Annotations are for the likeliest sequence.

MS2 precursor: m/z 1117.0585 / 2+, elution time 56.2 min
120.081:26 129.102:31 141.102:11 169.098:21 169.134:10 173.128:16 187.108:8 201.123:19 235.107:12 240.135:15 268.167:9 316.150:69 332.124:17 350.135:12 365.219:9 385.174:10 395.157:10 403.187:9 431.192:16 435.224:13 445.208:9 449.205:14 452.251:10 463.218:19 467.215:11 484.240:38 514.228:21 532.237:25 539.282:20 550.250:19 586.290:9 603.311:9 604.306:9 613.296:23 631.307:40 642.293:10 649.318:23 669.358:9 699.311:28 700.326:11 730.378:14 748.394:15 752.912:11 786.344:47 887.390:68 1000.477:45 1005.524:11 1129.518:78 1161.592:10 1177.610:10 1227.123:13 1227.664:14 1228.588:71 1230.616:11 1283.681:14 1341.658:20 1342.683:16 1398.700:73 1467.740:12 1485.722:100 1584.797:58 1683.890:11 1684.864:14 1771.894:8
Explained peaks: 1485.722 = y15, 1129.518 = y11, 1398.700 = y14, 1228.588 = y12, 316.150 = b3, 887.390 = y9, 1584.797 = y16, 786.344 = y8, 1000.477 = y10, 631.307 = b6-H2O, 129.102 = y1-H2O, 699.311 = y7, 120.081 = immonium F, 532.237 = b5-H2O, 649.318 = b6, 169.098 = internal SV-H2O, 539.282 = y5, 201.123 = b2, 463.218 = b4, 550.250 = b5, 332.124 = internal DFS-H2O, 173.128 = a2, 748.394 = b7, 730.378 = b7-H2O, 449.205 = internal DFSV, 435.224 = y4-NH3, 235.107 = internal FS, 350.135 = internal DFS, 1005.524 = b10, 452.251 = y4, 642.293 = y6, 445.208 = b4-H2O, 365.219 = y3, 187.108 = internal SV
Ranking:
1. SLDFSVVSGLVELTSGCSSFAK (high, 99%)
Explained intensity: 73%; Bonds covered: 17 of 21; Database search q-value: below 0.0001; Stretches of unproven order: S1-L2, G9-L10, F20-K22

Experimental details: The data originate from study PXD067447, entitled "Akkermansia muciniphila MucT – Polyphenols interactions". Source species: Akkermansia muciniphila ATCC BAA-835. The sample: strain: MucT (ATCC BAA-835); material: cells; medium: basal medium; treatment: vehicle control; time: 21 h. The protease used was trypsin. Run on Orbitrap Exploris 480, fragmented with HCD.